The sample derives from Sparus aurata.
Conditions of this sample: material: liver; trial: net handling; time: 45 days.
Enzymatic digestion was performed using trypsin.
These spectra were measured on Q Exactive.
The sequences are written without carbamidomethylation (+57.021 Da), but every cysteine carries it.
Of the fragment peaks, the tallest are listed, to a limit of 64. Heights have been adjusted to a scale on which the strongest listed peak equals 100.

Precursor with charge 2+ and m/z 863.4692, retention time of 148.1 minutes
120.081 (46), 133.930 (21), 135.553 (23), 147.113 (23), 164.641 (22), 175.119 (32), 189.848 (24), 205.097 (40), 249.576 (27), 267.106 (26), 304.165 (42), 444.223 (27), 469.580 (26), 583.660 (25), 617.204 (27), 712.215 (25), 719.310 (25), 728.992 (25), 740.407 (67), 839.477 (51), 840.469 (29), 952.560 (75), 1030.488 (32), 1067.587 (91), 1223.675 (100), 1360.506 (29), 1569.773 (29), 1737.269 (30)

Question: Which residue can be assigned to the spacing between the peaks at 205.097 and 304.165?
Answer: The gap comes to 99.068. The residue that fits is valine (V), residue mass 99.068.

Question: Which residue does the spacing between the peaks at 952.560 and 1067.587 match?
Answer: The peaks are 115.027 apart, matching aspartate (D) with residue mass 115.027.

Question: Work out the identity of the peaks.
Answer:
120.081	F immonium
175.119	y1
205.097	b2
304.165	b3
740.407	y6
839.477	y7
952.560	y8
1067.587	y9
1223.675	y11

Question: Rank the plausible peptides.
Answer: FGVAQGVDIVFASFIR, 99%

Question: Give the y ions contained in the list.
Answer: y1, y6, y7, y8, y9 and y11.

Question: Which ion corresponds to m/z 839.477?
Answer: The peak at m/z 839.477 is y7: the last 7 residues (VFASFIR), charge 1+.